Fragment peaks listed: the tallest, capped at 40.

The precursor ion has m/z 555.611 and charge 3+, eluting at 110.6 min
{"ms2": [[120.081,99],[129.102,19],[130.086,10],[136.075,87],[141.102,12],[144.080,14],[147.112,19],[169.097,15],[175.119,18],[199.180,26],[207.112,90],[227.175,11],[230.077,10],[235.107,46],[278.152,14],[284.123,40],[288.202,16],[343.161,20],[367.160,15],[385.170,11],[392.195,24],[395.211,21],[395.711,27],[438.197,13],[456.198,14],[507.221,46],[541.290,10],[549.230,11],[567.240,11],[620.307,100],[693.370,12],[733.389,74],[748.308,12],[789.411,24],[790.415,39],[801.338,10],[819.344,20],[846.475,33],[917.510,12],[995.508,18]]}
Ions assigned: 620.307 y5, 207.112 a2, 136.075 immonium Y, 733.389 y6, 235.107 b2, 507.221 y4, 284.123 int(PAD), 846.475 y7, 199.180 int(LL-CO), 392.195 y3, 819.344 b8, 343.161 int(LDN), 129.102 y1-H2O, 147.112 y1, 169.097 int(PA), 278.152 y2, 141.102 int(PA-CO), 748.308 b7, 917.510 y8, 385.170 int(PADT), 227.175 int(LL), 801.338 b8-H2O, 230.077 int(DN), 130.086 y1-NH3
Putative peptide: AYEPADTALLLDNMK
Certainty: 99%
Molecular formula: C73H117N17O25S; Calculated monoisotopic mass: 1663.8127 Da; Intensity explained: 68%; Stretches of unproven order: A1-Y2, E3-T7

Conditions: Sample: Homo sapiens. The data were collected using HCD fragmentation.